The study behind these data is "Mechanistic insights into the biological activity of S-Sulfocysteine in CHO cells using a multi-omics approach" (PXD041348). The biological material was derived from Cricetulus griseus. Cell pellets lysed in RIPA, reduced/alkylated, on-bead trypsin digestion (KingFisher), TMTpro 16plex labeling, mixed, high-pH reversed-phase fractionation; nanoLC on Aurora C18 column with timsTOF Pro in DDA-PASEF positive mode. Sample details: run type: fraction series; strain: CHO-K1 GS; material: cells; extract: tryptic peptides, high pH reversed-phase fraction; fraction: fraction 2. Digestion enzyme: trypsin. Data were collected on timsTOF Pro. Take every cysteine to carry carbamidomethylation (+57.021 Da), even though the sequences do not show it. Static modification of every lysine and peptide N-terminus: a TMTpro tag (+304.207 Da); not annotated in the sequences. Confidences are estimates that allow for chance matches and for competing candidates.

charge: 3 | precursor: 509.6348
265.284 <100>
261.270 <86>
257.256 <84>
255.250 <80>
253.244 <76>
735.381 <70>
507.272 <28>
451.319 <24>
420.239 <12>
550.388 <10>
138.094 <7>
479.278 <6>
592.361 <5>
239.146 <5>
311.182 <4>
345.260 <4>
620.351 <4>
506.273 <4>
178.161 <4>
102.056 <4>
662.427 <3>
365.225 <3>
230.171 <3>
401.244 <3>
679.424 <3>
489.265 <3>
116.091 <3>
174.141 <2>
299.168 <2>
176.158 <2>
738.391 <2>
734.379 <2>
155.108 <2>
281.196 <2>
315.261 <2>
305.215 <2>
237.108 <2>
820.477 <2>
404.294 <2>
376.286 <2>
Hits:
#1 DSLDIEVK [99%]
Modified residues: only the fixed ones
Chemical formula: C55[13C]14H117N11[15N]4O22
Mass error: -1.5 ppm
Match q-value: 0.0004
Order not fixed by the main ion series: none
Peaks accounted for:
imm. E	102.056
whole tag	305.215
b(1)	420.239
y(1)	451.319
a(2)	479.278
b(2)-H2O	489.265
b(2)	507.272
y(2)	550.388
a(3)	592.361
b(3)	620.351
y(3)	679.424
b(4)	735.381